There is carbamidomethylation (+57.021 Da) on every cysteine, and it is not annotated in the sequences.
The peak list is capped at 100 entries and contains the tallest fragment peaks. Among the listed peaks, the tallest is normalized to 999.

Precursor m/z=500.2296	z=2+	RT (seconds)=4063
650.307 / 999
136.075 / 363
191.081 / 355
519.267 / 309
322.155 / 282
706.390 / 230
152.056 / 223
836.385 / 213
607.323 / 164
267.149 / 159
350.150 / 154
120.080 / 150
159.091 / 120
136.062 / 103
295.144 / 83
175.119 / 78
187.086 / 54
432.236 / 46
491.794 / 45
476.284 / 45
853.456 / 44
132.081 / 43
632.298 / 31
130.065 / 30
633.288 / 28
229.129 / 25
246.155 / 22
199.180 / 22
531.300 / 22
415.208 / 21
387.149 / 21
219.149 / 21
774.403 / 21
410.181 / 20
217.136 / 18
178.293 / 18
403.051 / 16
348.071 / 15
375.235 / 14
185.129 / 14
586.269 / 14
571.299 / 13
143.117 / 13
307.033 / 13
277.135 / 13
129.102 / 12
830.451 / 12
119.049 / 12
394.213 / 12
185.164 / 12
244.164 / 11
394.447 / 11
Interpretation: YWMSWAR (99%)
Mods: none
Elemental formula: C48H62N12O10S
Theoretical neutral mass: 998.4433 Da
Error: +1.4 ppm
Share of listed intensity explained: 56%
Measured neutral mass: 998.445 Da
Stretches of unproven order: none
Fragment assignments:
* 136.075 = imm(Y)
* 159.091 = imm(W)
* 175.119 = y1
* 229.129 = y2-NH3
* 246.155 = y2
* 322.155 = a2
* 350.150 = b2
* 410.181 = y6-NH3^2
* 415.208 = y3-NH3
* 432.236 = y3
* 519.267 = y4
* 632.298 = y5-H2O
* 650.307 = y5
* 836.385 = y6
Probable co-eluting peptide: FFVMTSLR, charge 2, m/z 500.77; its peaks: b2 295.144, y3 375.235, b3 394.213, y4 476.284, y5 607.323, y6 706.390, y7 853.456

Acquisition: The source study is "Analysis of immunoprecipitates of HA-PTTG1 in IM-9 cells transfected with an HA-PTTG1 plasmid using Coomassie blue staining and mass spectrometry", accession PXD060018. The origin of the sample is Homo sapiens. Recorded for this sample: strain: IM-9; material: cells; genotype: overexpression of HA-PTTG1; treatment: anti-HA immunoprecipitation (bait HA-PTTG1); extract: anti-HA agarose immunoprecipitate, SDS-PAGE gel bands. The proteins were cleaved with trypsin. Instrument: LTQ Orbitrap; fragmentation: HCD.